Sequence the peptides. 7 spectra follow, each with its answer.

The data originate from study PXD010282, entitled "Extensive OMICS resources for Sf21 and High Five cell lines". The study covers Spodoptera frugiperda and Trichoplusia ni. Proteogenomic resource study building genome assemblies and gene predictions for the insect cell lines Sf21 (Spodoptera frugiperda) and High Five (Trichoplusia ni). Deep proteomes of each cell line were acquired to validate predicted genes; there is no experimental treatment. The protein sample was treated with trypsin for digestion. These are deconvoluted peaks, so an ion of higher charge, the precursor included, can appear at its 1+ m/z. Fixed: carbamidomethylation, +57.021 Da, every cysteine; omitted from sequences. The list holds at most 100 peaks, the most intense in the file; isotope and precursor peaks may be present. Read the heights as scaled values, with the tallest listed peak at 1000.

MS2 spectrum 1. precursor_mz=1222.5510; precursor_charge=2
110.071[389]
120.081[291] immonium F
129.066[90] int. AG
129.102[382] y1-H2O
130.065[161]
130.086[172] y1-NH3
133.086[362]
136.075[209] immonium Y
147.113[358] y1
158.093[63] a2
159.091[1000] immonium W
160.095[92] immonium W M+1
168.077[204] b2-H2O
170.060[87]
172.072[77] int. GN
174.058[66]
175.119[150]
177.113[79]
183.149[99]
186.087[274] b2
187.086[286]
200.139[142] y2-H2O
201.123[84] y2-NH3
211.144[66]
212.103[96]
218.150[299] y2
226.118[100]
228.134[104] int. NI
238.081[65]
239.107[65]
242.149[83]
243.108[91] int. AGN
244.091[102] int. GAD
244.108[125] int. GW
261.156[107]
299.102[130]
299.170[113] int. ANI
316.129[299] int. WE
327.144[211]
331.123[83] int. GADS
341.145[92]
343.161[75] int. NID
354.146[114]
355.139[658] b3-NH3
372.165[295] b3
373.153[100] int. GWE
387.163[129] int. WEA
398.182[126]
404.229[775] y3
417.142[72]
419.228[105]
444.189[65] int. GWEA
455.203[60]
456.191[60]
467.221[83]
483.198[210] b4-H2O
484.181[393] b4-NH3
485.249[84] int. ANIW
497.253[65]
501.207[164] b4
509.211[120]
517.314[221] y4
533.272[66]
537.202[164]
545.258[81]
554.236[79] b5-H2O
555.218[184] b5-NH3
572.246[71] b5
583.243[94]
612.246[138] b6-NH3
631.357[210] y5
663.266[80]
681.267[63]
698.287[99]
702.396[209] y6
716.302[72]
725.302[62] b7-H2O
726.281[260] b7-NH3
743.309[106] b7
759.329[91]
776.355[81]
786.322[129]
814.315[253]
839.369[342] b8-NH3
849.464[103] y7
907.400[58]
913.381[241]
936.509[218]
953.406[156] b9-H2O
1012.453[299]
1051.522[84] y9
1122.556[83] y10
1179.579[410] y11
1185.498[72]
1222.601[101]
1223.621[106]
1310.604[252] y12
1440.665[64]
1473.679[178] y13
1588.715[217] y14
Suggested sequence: QGWEAGNIDYMGADSFANIWAK
Posterior probability: 99%
Runners-up: none in contention
Residues the ladder does not order: Q1-G2, G6-N7, D14-S15

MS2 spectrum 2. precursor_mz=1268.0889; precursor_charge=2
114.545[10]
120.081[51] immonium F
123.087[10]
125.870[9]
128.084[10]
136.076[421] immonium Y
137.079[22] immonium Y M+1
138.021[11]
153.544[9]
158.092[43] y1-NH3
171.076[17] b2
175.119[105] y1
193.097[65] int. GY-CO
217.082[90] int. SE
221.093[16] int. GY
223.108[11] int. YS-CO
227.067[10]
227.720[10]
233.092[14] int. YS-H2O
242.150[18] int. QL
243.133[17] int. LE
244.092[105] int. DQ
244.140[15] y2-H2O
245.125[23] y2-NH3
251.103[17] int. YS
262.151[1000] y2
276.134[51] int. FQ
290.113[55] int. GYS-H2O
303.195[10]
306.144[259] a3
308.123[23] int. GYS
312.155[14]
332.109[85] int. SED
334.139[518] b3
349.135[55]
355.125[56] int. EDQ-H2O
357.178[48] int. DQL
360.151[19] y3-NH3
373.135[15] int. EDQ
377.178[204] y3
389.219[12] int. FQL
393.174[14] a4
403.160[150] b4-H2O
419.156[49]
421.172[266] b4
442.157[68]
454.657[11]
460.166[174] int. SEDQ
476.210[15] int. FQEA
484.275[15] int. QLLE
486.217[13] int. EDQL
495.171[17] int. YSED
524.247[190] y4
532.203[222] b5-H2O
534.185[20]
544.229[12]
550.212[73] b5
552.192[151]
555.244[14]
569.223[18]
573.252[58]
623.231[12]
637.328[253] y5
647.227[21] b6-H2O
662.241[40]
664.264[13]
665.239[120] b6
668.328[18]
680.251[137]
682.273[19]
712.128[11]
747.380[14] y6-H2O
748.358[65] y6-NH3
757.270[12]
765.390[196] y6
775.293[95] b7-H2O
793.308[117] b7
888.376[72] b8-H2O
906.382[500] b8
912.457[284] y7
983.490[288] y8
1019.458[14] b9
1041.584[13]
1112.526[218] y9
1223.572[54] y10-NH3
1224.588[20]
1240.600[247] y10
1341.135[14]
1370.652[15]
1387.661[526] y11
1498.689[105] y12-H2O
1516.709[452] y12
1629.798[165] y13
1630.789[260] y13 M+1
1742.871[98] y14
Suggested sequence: (+42.01)-AGYSEDQLLEFQEAFQLFDSR
Posterior probability: 99%
Runners-up: none in contention
Residues the ladder does not order: A1-G2

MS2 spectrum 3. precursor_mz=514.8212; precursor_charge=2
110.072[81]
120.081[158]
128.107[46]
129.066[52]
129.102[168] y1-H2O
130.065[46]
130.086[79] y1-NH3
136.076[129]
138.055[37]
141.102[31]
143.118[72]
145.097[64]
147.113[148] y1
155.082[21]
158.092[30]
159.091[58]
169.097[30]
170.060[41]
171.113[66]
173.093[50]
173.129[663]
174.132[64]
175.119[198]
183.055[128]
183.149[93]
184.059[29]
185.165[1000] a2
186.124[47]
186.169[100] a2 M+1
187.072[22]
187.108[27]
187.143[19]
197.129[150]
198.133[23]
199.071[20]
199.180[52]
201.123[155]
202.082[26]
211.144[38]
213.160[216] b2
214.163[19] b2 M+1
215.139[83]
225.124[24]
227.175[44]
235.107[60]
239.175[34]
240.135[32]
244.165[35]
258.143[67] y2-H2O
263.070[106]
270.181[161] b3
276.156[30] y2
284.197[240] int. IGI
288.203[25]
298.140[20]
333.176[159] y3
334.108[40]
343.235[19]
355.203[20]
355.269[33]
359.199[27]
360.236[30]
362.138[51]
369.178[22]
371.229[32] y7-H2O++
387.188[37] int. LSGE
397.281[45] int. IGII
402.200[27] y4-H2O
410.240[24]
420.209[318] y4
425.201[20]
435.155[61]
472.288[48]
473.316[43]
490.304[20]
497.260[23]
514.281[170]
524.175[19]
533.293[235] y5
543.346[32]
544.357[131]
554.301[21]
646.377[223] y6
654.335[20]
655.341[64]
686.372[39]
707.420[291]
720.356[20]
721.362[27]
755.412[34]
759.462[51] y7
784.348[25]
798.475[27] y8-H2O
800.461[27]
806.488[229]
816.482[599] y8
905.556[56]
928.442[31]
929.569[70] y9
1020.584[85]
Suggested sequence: VIGIILSGEK
Posterior probability: 99%
Runners-up: none in contention
Residues the ladder does not order: none

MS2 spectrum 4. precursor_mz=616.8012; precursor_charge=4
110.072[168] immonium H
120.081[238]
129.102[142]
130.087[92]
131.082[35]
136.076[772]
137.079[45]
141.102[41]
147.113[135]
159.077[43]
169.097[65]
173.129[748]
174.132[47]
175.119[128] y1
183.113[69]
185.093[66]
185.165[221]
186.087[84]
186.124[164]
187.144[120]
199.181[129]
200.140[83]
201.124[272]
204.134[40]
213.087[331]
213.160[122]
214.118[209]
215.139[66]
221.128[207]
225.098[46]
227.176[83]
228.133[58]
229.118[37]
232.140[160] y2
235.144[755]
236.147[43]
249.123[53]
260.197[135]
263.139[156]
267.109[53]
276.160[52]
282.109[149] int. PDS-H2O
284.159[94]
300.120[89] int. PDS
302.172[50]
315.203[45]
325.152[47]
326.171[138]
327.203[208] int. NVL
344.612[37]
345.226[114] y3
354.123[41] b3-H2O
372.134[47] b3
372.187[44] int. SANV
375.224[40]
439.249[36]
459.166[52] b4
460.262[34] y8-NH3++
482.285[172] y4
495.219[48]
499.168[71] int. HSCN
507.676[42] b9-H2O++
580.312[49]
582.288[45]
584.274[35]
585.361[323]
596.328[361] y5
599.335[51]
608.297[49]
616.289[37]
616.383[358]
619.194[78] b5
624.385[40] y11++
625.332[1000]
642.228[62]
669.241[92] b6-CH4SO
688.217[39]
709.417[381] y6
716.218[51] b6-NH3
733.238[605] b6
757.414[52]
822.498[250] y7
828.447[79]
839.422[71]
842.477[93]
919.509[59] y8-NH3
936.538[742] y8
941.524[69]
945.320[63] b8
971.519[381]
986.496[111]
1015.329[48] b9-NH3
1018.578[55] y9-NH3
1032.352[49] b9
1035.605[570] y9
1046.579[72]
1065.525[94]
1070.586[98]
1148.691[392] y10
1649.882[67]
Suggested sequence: M(+15.99)SHSCNPDSANVLVNLLNHLGR
Posterior probability: 99%
Runners-up: none in contention
Residues the ladder does not order: M1-H3, P7-D8, A10-N11

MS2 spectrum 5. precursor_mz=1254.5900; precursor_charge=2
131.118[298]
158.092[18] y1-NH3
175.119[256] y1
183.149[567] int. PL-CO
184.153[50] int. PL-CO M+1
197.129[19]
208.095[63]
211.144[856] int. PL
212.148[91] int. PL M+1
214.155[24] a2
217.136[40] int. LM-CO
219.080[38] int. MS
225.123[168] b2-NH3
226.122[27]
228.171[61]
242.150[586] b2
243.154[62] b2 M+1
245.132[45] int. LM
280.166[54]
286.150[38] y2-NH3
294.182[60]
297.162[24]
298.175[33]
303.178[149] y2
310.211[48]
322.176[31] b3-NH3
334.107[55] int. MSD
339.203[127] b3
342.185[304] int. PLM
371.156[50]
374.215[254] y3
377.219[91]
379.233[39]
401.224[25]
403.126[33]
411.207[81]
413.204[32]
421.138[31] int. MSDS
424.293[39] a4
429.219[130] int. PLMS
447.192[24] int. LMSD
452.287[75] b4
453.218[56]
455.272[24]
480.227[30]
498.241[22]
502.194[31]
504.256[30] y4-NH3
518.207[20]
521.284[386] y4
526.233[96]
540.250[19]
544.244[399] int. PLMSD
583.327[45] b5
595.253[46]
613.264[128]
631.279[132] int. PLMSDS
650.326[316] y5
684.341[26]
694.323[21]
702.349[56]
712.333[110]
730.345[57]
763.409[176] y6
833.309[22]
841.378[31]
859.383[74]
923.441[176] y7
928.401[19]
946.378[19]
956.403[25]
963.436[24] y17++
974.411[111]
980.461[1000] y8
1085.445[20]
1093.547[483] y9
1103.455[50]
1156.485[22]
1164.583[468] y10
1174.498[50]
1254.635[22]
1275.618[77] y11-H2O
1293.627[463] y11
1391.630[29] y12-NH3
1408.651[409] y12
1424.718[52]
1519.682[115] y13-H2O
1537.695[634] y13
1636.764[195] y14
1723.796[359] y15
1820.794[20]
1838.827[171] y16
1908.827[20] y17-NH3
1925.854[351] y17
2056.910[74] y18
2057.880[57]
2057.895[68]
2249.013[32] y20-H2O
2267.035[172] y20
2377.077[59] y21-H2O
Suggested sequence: LQPLMSDSVEDEALGCIEFAQR
Posterior probability: 99%
Runners-up: none in contention
Residues the ladder does not order: L1-Q2

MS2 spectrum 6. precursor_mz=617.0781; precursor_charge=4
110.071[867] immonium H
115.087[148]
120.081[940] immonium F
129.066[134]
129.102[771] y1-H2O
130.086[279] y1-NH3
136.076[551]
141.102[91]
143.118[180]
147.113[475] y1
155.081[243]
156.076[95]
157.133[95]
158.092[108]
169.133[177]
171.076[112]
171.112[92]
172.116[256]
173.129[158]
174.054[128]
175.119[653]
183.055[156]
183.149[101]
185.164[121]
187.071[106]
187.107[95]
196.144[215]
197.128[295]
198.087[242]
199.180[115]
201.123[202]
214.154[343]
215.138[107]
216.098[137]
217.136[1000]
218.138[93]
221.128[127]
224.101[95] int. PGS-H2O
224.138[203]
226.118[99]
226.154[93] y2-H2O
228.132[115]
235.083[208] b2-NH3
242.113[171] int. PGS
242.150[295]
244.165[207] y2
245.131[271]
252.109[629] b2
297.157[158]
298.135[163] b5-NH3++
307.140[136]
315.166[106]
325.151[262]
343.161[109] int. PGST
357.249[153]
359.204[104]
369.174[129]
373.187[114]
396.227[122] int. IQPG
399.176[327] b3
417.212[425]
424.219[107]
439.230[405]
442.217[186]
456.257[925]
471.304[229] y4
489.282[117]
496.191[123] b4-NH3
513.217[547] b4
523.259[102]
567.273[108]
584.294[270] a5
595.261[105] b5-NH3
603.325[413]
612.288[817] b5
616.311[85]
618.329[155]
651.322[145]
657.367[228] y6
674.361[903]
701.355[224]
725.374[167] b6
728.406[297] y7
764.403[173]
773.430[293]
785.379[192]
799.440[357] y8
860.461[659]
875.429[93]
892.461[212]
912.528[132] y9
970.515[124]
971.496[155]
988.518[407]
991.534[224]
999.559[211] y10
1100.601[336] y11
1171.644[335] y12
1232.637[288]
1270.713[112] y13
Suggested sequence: NHFNVIQPGSTVATSLAAGEARPK
Posterior probability: 99%
Runners-up: none in contention
Residues the ladder does not order: N1-H2, Q7-T11, G19-E20, A21-R22

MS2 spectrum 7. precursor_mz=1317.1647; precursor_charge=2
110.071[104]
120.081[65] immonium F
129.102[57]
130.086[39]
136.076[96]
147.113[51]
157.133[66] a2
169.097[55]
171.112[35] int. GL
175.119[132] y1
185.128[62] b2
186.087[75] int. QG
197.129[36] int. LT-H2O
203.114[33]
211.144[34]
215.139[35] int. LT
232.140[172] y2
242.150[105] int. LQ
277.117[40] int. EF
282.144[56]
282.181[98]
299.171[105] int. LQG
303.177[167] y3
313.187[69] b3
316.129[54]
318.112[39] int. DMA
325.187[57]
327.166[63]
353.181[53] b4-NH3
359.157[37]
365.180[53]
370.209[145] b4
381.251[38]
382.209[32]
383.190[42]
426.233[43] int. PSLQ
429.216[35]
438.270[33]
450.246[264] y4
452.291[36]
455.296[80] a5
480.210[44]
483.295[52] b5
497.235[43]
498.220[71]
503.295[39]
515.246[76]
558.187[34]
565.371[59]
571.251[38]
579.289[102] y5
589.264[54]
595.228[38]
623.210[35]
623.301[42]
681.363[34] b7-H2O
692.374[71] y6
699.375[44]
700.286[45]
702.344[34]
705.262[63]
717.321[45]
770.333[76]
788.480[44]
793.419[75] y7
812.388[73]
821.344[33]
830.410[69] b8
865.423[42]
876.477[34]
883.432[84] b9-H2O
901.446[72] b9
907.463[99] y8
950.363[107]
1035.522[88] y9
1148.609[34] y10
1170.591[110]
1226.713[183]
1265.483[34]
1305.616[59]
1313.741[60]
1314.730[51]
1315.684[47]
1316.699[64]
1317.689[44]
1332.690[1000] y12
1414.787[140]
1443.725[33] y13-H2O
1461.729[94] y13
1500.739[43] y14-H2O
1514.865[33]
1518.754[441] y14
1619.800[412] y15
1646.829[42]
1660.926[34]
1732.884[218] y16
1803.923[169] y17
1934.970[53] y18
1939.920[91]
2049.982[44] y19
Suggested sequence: ALQGLTDMALTGEPSLQNTLEFAGR
Posterior probability: 99%
Runners-up: none in contention
Residues the ladder does not order: A1-L2, P14-S15